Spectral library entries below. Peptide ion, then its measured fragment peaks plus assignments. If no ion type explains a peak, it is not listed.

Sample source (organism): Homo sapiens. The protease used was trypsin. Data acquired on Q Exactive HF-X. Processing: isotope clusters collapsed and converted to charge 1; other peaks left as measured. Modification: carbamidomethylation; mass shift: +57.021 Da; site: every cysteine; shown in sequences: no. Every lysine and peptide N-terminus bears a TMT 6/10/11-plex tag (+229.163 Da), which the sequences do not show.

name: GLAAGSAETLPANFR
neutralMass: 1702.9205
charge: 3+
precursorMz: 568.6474
x: [604.322,230.171,668.395,471.316,686.406,599.373,542.352,175.120,757.444,102.055,283.141,120.081,400.277,507.269,587.295,658.412,169.098,141.103,201.088,886.486,372.282]
RelativeIntensity: [999,696,400,395,338,291,249,197,179,154,151,150,142,127,107,106,85,73,68,59,58]
ann: ["y5","tag ion","b6-H2O","b3","b6","b5","b4","y1","b7","imm(E)","int PAN","imm(F)","b2","y4","y5-NH3","a6","int PA","int PA-CO","int AE","b8","a2"]
Posterior probability: 0.99

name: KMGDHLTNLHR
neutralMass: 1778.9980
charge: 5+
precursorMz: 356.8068
x: [890.519,110.072,1027.578,175.119,312.179,999.583,230.171,1009.568,640.354,1223.699,587.430,539.306,156.593,425.263,559.434,775.491,158.093,295.152,294.168,112.087,216.099]
RelativeIntensity: [999,600,412,287,257,251,244,193,101,83,70,66,54,53,48,43,36,35,33,29,23]
ann: ["b4","imm(H)","b5","y1","y2","a5","tag ion","b5-H2O","y5","b7-H2O","b1","y4","y2 2+","y3","a1","b3","y1-NH3","y2-NH3","y2-H2O","imm(R-NH3)","int TN"]
Posterior probability: 0.99

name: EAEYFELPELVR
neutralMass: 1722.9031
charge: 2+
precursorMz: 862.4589
x: [230.171,175.120,136.076,998.471,359.214,120.081,559.294,227.103,340.188,726.453,722.358,331.219,387.273,430.252,1111.555,102.055,613.369,199.108,596.342,158.093]
RelativeIntensity: [999,480,352,335,279,277,256,237,200,173,172,170,138,130,126,105,104,80,77,71]
ann: ["tag ion","y1","imm(Y)","b6","b1","imm(F)","b3","int PE","int ELP","y6","b4","a1","y3","b2","b7","imm(E)","y5","int PE-CO","y5-NH3","y1-NH3"]
Posterior probability: 0.99